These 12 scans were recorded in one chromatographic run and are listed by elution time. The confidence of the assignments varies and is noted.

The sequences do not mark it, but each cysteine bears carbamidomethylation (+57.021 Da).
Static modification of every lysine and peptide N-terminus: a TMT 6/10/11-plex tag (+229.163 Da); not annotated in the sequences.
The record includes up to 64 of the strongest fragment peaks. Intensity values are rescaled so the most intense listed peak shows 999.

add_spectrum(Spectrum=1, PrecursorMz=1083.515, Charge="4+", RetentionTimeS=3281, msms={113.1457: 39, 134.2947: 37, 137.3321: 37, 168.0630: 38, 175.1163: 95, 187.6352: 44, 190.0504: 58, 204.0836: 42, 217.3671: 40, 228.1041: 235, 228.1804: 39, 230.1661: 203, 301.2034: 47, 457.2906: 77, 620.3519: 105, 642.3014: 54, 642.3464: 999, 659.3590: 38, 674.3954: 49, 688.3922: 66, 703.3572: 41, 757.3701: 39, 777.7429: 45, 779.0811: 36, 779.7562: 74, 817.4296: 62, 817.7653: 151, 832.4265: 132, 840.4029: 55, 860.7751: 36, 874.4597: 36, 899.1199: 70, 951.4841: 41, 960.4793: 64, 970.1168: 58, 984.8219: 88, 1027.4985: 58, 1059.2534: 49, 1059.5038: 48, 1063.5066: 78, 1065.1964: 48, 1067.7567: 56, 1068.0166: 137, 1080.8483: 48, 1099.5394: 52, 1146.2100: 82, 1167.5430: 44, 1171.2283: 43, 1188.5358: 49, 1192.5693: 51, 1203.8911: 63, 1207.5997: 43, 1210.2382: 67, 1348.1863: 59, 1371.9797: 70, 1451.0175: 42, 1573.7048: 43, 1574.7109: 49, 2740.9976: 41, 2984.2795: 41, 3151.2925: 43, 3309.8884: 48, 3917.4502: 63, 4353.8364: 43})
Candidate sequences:
  AGVYPDKSVGSNKTENDEN[Deamidated]GQAENFSM[Oxidation]DPQLER: 0.55
  AGVYPDKSVGSNKTEN[Deamidated]DENGQAENFSM[Oxidation]DPQLER: 0.10
  AGVYPDKSVGSNKTENDENGQAEN[Deamidated]FSM[Oxidation]DPQLER: 0.05
  AGVYPDKSVGSNKTENDENGQAENFSM[Oxidation]DPQLER with an M+1 precursor: 0.05
Peak labels, assuming the first: 175.1163 -> y1; 642.3464 -> y5; 757.3701 -> y6; 301.2034 -> b1; 457.2906 -> b3; 620.3519 -> b4; 832.4265 -> b6; 688.3922 -> b9 2+; 779.0811 -> b16 3+; 817.4296 -> b17 3+; 960.4793 -> b21 3+; 840.4029 -> y7-CH4SO; 1573.7048 -> y14-CH4SO; 230.1661 -> whole tag; 817.7653 -> b17 3+ iso1; 1574.7109 -> y14-CH4SO iso1

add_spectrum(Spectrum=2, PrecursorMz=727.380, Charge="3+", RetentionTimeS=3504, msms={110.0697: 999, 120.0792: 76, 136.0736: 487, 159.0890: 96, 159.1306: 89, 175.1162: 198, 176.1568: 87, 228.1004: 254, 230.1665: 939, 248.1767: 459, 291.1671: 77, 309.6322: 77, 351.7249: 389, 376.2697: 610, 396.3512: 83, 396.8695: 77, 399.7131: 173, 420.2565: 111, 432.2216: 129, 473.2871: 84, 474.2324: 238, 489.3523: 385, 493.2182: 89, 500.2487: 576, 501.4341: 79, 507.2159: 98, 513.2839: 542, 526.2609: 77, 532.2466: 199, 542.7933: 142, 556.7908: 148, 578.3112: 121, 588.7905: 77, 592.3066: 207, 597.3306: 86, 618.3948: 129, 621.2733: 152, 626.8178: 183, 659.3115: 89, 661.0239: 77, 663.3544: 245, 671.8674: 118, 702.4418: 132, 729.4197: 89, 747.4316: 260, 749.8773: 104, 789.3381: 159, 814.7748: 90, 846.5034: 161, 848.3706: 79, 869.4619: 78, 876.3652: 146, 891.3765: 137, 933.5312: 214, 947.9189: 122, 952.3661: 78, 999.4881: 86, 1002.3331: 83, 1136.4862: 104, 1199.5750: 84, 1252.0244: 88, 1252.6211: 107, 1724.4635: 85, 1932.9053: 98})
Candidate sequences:
  DRM[Oxidation]VNSN[Deamidated]LASVEELK: 0.50
  DRM[Oxidation]VN[Deamidated]SNLASVEELK: 0.45
Peak labels, assuming the first: 376.2697 -> y1; 489.3523 -> y2; 618.3948 -> y3; 747.4316 -> y4; 846.5034 -> y5; 933.5312 -> y6; 532.2466 -> b7 2+; 588.7905 -> b8 2+; 729.4197 -> y4-H2O; 999.4881 -> b7-CH4SO; 659.3115 -> b10-NH3 2+; 230.1665 -> whole tag

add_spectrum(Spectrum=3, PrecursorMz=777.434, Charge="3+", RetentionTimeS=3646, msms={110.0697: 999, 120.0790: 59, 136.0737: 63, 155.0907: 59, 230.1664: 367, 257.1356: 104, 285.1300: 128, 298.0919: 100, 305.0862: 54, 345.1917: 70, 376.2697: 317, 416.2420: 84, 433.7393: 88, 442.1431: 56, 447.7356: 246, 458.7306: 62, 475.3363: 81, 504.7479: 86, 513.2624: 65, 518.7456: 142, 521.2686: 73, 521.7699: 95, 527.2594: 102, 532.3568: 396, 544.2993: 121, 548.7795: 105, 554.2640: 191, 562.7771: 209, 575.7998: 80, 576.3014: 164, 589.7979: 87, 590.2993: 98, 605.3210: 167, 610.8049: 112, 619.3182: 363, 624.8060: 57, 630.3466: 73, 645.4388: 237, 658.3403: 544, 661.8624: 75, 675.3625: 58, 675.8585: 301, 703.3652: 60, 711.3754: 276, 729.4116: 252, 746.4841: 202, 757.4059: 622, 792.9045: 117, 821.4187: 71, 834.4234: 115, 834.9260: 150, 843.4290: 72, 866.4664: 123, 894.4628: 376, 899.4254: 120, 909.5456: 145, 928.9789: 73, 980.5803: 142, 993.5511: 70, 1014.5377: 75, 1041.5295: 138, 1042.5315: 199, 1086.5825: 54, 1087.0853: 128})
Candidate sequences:
  N[Deamidated]GQTREHALLAYTLGVK: 0.99
Peak labels: 376.2697 -> y1; 475.3363 -> y2; 532.3568 -> y3; 645.4388 -> y4; 746.4841 -> y5; 909.5456 -> y6; 980.5803 -> y7; 993.5511 -> y16 2+; 345.1917 -> b1; 458.7306 -> b6 2+; 527.2594 -> b7 2+; 562.7771 -> b8 2+; 619.3182 -> b9 2+; 675.8585 -> b10 2+; 711.3754 -> b11 2+; 792.9045 -> b12 2+; 843.4290 -> b13 2+; 899.4254 -> b6-NH3; 518.7456 -> b7-NH3 2+; 554.2640 -> b8-NH3 2+; 610.8049 -> b9-NH3 2+; 834.4234 -> b13-H2O 2+; 110.0697 -> H immonium; 136.0737 -> Y immonium; 230.1664 -> whole tag; 834.9260 -> b13-H2O 2+ iso1

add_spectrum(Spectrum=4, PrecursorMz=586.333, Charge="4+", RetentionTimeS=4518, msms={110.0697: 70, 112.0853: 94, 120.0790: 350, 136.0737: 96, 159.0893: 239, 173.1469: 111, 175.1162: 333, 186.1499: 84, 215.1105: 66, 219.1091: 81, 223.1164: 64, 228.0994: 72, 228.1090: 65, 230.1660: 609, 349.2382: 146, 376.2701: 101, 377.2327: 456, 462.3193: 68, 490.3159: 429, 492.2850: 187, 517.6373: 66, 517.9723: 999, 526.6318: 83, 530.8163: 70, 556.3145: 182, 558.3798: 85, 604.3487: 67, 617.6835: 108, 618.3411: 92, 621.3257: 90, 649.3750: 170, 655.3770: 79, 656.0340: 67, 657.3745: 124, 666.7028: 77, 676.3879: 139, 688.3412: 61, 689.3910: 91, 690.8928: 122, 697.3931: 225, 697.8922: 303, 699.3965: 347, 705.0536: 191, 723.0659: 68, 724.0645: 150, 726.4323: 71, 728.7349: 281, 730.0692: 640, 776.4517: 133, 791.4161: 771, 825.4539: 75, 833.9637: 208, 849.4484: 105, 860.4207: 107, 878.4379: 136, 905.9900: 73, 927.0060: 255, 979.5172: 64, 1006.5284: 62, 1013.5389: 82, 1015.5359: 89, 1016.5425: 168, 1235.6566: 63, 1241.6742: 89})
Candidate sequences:
  FIWN[Deamidated]SEKKEFLGR: 0.99
Peak labels: 175.1162 -> y1; 492.2850 -> y4; 621.3257 -> y5; 776.4517 -> y9 2+; 517.9723 -> y9 3+; 833.9637 -> y10 2+; 556.3145 -> y10 3+; 927.0060 -> y11 2+; 618.3411 -> y11 3+; 656.0340 -> y12 3+; 377.2327 -> b1; 490.3159 -> b2; 676.3879 -> b3; 791.4161 -> b4; 617.6835 -> b9 3+; 666.7028 -> b10 3+; 215.1105 -> y2-NH3; 825.4539 -> y10-NH3 2+; 349.2382 -> a1; 462.3193 -> a2; 112.0853 -> R-NH3 immonium; 120.0790 -> F immonium; 159.0893 -> W immonium; 230.1660 -> whole tag

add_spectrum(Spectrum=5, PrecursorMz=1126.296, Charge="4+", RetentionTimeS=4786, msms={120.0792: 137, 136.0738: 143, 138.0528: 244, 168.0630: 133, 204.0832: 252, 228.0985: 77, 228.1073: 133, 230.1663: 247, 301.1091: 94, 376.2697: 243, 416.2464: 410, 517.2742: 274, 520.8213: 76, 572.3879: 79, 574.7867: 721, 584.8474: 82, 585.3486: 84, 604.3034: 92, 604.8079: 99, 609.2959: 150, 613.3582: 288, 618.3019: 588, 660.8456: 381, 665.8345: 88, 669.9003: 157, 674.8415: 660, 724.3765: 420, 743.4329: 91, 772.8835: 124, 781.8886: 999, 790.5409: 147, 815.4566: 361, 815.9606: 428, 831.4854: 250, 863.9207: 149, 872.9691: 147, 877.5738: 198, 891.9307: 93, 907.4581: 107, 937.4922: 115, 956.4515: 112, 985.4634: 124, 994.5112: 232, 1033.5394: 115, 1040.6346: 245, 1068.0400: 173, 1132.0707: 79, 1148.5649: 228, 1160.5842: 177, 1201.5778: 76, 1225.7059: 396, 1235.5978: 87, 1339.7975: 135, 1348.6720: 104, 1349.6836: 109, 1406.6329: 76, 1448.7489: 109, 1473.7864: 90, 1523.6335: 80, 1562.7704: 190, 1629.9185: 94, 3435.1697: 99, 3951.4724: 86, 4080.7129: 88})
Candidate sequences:
  KEDSDDSLVDYGEGVN[Deamidated]GQFNEDGSFIGQYSGKK: 0.85
Peak labels: 376.2697 -> y1; 790.5409 -> y3; 877.5738 -> y4; 1040.6346 -> y5; 520.8213 -> y5 2+; 584.8474 -> y6 2+; 1225.7059 -> y7; 613.3582 -> y7 2+; 669.9003 -> y8 2+; 743.4329 -> y9 2+; 1629.9185 -> y11; 815.4566 -> y11 2+; 872.9691 -> y12 2+; 937.4922 -> y13 2+; 994.5112 -> y14 2+; 1068.0400 -> y15 2+; 1132.0707 -> y16 2+; 1160.5842 -> y17 2+; 831.4854 -> b3; 416.2464 -> b3 2+; 1033.5394 -> b5; 517.2742 -> b5 2+; 1148.5649 -> b6; 574.7867 -> b6 2+; 1235.5978 -> b7; 618.3019 -> b7 2+; 1348.6720 -> b8; 674.8415 -> b8 2+; 724.3765 -> b9 2+; 1562.7704 -> b10; 781.8886 -> b10 2+; 891.9307 -> b12 2+; 956.4515 -> b13 2+; 609.2959 -> b7-H2O 2+; 665.8345 -> b8-H2O 2+; 772.8835 -> b10-H2O 2+; 301.1091 -> int. N[Deamidated]GQ; 120.0792 -> F immonium; 136.0738 -> Y immonium; 230.1663 -> whole tag; 585.3486 -> y6 2+ iso1; 815.9606 -> y11 2+ iso1; 1349.6836 -> b8 iso1

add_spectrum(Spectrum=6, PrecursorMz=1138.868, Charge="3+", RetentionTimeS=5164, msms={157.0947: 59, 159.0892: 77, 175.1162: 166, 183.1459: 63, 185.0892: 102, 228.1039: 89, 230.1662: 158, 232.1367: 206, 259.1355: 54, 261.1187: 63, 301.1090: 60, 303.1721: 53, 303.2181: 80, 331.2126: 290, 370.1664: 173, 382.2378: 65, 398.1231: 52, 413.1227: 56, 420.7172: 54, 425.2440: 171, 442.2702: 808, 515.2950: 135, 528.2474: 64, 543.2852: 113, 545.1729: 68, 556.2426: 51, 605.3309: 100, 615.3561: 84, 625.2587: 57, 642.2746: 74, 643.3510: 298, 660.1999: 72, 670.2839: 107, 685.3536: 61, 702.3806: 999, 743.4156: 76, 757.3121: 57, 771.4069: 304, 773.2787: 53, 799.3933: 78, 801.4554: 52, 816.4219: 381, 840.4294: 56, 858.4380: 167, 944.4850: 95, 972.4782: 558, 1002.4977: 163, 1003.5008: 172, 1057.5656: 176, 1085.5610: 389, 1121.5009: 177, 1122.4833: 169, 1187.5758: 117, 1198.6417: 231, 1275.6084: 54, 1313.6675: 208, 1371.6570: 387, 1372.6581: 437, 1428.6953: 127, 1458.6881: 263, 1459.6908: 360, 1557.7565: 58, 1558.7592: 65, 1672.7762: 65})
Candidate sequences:
  TPSQQSNILDN[Deamidated]GQEDVSPSGQWNPYPLGR: 0.90
Peak labels: 175.1162 -> y1; 232.1367 -> y2; 442.2702 -> y4; 605.3309 -> y5; 303.1721 -> y5 2+; 702.3806 -> y6; 816.4219 -> y7; 1002.4977 -> y8; 1187.5758 -> y10; 1371.6570 -> y12; 1458.6881 -> y13; 1557.7565 -> y14; 1672.7762 -> y15; 331.2126 -> b1; 515.2950 -> b3; 643.3510 -> b4; 771.4069 -> b5; 858.4380 -> b6; 972.4782 -> b7; 1085.5610 -> b8; 1198.6417 -> b9; 1313.6675 -> b10; 1428.6953 -> b11; 425.2440 -> y4-NH3; 685.3536 -> y6-NH3; 799.3933 -> y7-NH3; 840.4294 -> b6-H2O; 303.2181 -> a1; 615.3561 -> a4; 743.4156 -> a5; 944.4850 -> a7; 1057.5656 -> a8; 157.0947 -> int. PS-CO; 185.0892 -> int. PS; 261.1187 -> int. PY; 301.1090 -> int. N[Deamidated]GQ; 370.1664 -> int. PSGQ; 556.2426 -> int. PSGQW; 642.2746 -> int. PSQQSN; 670.2839 -> int. PSGQWN; 159.0892 -> W immonium; 230.1662 -> whole tag; 1003.5008 -> y8 iso1; 1372.6581 -> y12 iso1; 1459.6908 -> y13 iso1; 1558.7592 -> y14 iso1

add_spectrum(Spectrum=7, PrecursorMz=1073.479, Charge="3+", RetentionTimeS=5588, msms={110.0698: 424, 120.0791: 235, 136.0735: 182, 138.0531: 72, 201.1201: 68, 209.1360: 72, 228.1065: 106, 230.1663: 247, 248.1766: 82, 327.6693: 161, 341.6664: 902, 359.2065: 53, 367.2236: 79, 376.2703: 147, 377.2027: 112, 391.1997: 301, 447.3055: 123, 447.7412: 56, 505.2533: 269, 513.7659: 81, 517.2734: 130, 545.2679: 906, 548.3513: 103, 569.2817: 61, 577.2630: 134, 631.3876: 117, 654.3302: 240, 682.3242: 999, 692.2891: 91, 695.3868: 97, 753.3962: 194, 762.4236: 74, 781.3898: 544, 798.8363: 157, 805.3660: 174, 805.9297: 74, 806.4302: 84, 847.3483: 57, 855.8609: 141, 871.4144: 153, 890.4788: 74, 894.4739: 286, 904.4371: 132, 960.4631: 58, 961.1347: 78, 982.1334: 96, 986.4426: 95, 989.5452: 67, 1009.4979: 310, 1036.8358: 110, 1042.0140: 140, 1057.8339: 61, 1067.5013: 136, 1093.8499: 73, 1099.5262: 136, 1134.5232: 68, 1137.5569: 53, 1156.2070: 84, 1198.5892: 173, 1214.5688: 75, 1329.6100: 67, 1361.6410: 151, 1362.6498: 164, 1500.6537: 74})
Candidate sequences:
  EGEHVIDQGDDGDNFYVIDRGTFDIY: 0.90
Peak labels: 871.4144 -> y7; 986.4426 -> y8; 1099.5262 -> y9; 1198.5892 -> y10; 1361.6410 -> y11; 359.2065 -> b1; 545.2679 -> b3; 682.3242 -> b4; 341.6664 -> b4 2+; 781.3898 -> b5; 391.1997 -> b5 2+; 894.4739 -> b6; 447.7412 -> b6 2+; 1009.4979 -> b7; 505.2533 -> b7 2+; 1137.5569 -> b8; 569.2817 -> b8 2+; 798.8363 -> b13 2+; 855.8609 -> b14 2+; 847.3483 -> b14-NH3 2+; 517.2734 -> a3; 654.3302 -> a4; 753.3962 -> a5; 110.0698 -> H immonium; 120.0791 -> F immonium; 136.0735 -> Y immonium; 230.1663 -> whole tag; 1362.6498 -> y11 iso1

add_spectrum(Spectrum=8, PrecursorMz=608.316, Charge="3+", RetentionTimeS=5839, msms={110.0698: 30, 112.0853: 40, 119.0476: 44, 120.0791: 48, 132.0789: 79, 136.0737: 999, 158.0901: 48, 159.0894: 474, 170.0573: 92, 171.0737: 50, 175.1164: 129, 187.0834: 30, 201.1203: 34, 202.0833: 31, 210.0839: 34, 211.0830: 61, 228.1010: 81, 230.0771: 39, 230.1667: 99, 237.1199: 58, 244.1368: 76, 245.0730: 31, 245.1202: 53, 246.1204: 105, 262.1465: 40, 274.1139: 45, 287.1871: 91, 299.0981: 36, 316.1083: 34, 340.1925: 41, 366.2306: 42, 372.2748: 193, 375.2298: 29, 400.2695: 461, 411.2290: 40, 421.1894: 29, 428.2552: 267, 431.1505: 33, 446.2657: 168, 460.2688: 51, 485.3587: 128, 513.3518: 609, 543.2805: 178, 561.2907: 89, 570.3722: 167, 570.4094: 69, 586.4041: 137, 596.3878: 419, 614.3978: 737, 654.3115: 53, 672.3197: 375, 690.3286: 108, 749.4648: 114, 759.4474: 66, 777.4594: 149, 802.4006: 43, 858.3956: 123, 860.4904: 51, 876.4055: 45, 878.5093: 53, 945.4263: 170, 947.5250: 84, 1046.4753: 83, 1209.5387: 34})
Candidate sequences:
  GLLTYTSWED[Dehydrated]ALSR: 0.45
  GLLTYTSWE[Dehydrated]DALSR: 0.15
  GLLTYTSWEDALS[Dehydrated]R: 0.10
  GLLTYTS[Dehydrated]WEDALSR: 0.05
Peak labels, assuming the first: 175.1164 -> y1; 262.1465 -> y2; 375.2298 -> y3; 446.2657 -> y4; 543.2805 -> y5; 672.3197 -> y6; 858.3956 -> y7; 945.4263 -> y8; 1046.4753 -> y9; 1209.5387 -> y10; 287.1871 -> b1; 400.2695 -> b2; 513.3518 -> b3; 614.3978 -> b4; 777.4594 -> b5; 878.5093 -> b6; 158.0901 -> y1-NH3; 244.1368 -> y2-H2O; 245.1202 -> y2-NH3; 428.2552 -> y4-H2O; 654.3115 -> y6-H2O; 421.1894 -> y7-NH3 2+; 596.3878 -> b4-H2O; 759.4474 -> b5-H2O; 860.4904 -> b6-H2O; 947.5250 -> b7-H2O; 372.2748 -> a2; 485.3587 -> a3; 586.4041 -> a4; 749.4648 -> a5; 201.1203 -> int. LS; 246.1204 -> int. SW-CO; 274.1139 -> int. SW; 112.0853 -> R-NH3 immonium; 136.0737 -> Y immonium; 159.0894 -> W immonium; 230.1667 -> whole tag

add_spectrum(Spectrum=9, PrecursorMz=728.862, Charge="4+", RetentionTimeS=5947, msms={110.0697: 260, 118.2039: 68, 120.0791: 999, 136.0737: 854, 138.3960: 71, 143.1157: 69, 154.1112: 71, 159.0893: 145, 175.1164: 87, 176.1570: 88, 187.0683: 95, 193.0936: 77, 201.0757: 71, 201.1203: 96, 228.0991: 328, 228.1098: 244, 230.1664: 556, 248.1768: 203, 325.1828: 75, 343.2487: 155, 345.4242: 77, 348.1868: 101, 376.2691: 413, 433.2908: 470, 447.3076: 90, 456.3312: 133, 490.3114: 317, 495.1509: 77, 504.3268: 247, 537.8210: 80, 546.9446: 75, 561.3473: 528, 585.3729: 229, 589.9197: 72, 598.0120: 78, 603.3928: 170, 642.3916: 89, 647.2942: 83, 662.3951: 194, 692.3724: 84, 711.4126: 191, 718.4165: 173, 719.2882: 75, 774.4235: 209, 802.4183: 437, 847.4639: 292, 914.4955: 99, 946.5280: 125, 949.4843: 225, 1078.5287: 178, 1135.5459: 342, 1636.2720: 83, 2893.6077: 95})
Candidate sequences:
  LIEGCFEGYNATVFAYGQTGAGK with an M+1 precursor: 0.85
  LIEGCFEGYN[Deamidated]ATVFAYGQTGAGK: 0.15
Peak labels, assuming the first: 376.2691 -> y1; 433.2908 -> y2; 504.3268 -> y3; 561.3473 -> y4; 662.3951 -> y5; 847.4639 -> y7; 343.2487 -> b1; 456.3312 -> b2; 585.3729 -> b3; 642.3916 -> b4; 802.4183 -> b5; 949.4843 -> b6; 1078.5287 -> b7; 1135.5459 -> b8; 774.4235 -> a5; 187.0683 -> int. EG; 201.1203 -> int. TV; 348.1868 -> int. TVF; 120.0791 -> F immonium; 136.0737 -> Y immonium; 230.1664 -> whole tag

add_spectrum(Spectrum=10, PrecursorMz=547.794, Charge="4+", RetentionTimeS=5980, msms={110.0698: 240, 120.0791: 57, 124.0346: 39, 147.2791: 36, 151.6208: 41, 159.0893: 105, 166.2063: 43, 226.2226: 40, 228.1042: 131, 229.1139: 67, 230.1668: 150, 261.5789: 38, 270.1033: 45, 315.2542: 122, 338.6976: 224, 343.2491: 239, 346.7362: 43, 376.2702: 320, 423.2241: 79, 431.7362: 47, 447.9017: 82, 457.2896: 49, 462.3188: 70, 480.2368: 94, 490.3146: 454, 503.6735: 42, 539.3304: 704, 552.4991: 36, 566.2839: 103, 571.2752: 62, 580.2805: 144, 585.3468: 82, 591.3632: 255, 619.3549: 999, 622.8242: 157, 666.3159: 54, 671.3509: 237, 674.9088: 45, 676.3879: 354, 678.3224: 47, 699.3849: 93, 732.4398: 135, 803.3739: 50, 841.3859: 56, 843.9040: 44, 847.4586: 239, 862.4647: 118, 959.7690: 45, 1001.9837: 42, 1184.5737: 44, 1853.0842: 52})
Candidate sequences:
  LFELDPLT[Dehydrated]GEWHYK: 0.70
  LFELDPLTGE[Dehydrated]WHYK: 0.20
Peak labels, assuming the first: 376.2702 -> y1; 539.3304 -> y2; 676.3879 -> y3; 338.6976 -> y3 2+; 862.4647 -> y4; 431.7362 -> y4 2+; 566.2839 -> y7 2+; 622.8242 -> y8 2+; 671.3509 -> y9 2+; 447.9017 -> y9 3+; 343.2491 -> b1; 490.3146 -> b2; 619.3549 -> b3; 732.4398 -> b4; 847.4586 -> b5; 423.2241 -> y4-NH3 2+; 315.2542 -> a1; 462.3188 -> a2; 591.3632 -> a3; 229.1139 -> int. LD; 270.1033 -> int. T[Dehydrated]GE; 480.2368 -> int. PLT[Dehydrated]GE; 666.3159 -> int. PLT[Dehydrated]GEW; 110.0698 -> H immonium; 120.0791 -> F immonium; 159.0893 -> W immonium; 230.1668 -> whole tag

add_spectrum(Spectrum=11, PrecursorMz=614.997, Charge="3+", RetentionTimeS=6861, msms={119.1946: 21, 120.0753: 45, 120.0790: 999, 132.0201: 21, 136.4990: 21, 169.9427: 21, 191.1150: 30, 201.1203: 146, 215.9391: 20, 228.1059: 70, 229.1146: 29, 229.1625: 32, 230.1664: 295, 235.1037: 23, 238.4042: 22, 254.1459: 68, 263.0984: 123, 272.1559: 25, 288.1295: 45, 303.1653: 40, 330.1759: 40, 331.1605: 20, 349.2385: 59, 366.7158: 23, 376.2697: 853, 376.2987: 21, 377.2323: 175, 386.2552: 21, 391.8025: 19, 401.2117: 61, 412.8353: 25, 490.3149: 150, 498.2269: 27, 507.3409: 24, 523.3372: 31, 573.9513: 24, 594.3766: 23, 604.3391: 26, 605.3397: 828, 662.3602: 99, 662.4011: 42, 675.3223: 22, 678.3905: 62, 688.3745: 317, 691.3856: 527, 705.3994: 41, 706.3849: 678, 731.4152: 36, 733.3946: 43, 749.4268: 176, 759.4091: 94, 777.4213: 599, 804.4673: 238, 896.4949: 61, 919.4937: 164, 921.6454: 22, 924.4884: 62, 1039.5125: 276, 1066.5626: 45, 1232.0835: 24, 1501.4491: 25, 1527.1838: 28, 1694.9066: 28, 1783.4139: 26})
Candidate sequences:
  FLDTAFDLD[Dehydrated]AFK: 0.90
Peak labels: 376.2697 -> y1; 523.3372 -> y2; 594.3766 -> y3; 691.3856 -> y4; 804.4673 -> y5; 919.4937 -> y6; 1066.5626 -> y7; 377.2323 -> b1; 490.3149 -> b2; 605.3397 -> b3; 706.3849 -> b4; 777.4213 -> b5; 924.4884 -> b6; 1039.5125 -> b7; 688.3745 -> b4-H2O; 759.4091 -> b5-H2O; 349.2385 -> a1; 678.3905 -> a4; 749.4268 -> a5; 896.4949 -> a6; 201.1203 -> int. LD-CO; 229.1146 -> int. LD; 235.1037 -> int. FD-CO; 263.0984 -> int. FD; 120.0790 -> F immonium; 230.1664 -> whole tag

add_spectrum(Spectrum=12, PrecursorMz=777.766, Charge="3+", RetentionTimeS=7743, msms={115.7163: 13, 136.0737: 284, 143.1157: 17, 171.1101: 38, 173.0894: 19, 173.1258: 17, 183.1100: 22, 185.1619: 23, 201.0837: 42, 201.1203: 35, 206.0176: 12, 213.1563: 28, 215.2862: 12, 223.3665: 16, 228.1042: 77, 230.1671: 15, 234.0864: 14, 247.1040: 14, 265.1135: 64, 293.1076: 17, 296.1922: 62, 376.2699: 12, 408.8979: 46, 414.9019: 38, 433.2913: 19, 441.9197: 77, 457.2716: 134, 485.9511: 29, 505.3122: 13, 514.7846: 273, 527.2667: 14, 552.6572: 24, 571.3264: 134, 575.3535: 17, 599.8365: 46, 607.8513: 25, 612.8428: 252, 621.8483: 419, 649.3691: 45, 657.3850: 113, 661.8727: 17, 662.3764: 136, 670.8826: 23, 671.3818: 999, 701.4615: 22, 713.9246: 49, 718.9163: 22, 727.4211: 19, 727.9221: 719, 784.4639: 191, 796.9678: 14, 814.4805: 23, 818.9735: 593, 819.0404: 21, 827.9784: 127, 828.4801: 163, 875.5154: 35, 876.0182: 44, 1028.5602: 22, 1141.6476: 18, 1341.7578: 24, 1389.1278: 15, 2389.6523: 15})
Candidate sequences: no confident match

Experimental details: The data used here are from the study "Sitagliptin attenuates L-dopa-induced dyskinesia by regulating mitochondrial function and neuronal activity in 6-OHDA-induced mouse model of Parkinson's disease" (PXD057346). In terms of species, the sample is from Mus musculus. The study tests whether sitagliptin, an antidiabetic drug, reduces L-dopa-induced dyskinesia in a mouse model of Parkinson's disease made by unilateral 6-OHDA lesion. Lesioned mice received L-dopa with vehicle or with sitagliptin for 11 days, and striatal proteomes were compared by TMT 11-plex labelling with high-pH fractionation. Experimental condition: run type: fraction series; material: striatum; mixed conditions: vehicle + L-dopa and sitagliptin + L-dopa; fraction: fraction 11. Protease for the digest: trypsin. MS2 spectra: HCD, acquired on Orbitrap Exploris 240.